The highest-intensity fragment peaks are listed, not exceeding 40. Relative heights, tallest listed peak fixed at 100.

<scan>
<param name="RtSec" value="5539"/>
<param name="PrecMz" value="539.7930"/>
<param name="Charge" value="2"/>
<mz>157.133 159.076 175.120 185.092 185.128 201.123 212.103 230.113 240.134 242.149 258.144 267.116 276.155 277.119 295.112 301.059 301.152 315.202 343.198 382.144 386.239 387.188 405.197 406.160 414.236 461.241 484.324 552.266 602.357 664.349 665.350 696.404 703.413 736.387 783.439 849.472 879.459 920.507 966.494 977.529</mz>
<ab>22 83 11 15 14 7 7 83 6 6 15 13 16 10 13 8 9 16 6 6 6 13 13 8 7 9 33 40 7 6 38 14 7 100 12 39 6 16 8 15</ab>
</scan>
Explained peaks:
276.155: y2
405.197: y3
552.266: y4
665.350: y5
736.387: y6
849.472: y7
920.507: y8
977.529: y9
159.076: b2
230.113: b3
343.198: b4
414.236: b5
258.144: y2-H2O
387.188: y3-H2O
212.103: b3-H2O
315.202: a4
386.239: a5
157.133: internal-AI-CO
185.128: internal-AI
242.149: internal-GAI
277.119: internal-FE
406.160: internal-FEE
461.241: internal-AIFE
Peptide candidates: {"TGAIAIFEEK": "near certain"}
Modifications: none; Elemental formula: C49H79N11O16; Matched intensity: 76%; Backbone bonds with an ion: 8 of 9; Precursor neutral mass: 1077.571 Da

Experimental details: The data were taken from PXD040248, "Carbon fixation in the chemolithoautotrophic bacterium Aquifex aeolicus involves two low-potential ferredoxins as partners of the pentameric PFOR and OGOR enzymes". Sample origin: Aquifex aeolicus. Sample details: strain: VF5; material: cells; medium: SME mineral medium with thiosulfate under H2/CO2; time: late exponential phase; extract: total protein extract (5% SDS), S-Trap digestion. The digesting enzyme was trypsin. Instrument = Q Exactive; fragmentation = HCD.